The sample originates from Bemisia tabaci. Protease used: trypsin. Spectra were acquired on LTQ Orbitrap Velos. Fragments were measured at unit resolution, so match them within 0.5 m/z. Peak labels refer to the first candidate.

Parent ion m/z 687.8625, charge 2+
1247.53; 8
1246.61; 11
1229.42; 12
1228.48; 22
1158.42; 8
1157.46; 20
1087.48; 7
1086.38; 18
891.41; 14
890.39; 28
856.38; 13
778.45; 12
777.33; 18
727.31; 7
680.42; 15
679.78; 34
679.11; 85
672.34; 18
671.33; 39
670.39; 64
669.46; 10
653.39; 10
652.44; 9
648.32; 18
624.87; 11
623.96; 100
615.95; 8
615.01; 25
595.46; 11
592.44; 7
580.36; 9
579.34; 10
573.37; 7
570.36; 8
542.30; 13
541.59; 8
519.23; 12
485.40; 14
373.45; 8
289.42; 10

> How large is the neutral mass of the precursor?
1373.710 Da; that is (m/z − 1.00728) times 2.

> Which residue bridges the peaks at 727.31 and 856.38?
Taking the difference yields 129.07, in agreement with glutamate (E), residue mass 129.04.

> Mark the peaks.
b5 = 485.40 | y5 = 519.23 | a6 or b11-H2O++ = 570.36 | b11++ = 579.34 | y11++ = 595.46 | b12++ or y12-H2O++ = 615.01 | y12++ = 623.96 | y6 = 648.32 | precursor-H2O++ = 679.11 | precursor-NH3++ = 679.78 | b7 = 727.31 | y7 = 777.33 | y7 13C = 778.45 | b8 = 856.38 | y8 = 890.39 | y8 13C = 891.41 | b10 = 1086.38 | b10 13C = 1087.48 | b11 = 1157.46 | b11 13C = 1158.42 | b12 = 1228.48 | b12 13C = 1229.42 | y12 = 1246.61 | y12 13C = 1247.53

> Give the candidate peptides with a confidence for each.
KGGNKLEETEAAK
Match probability: 0.99
Other possibilities: none

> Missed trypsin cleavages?
Missed after K1 and K5; count 2.

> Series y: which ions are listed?
y5, y6, y7, y8, y11 and y12.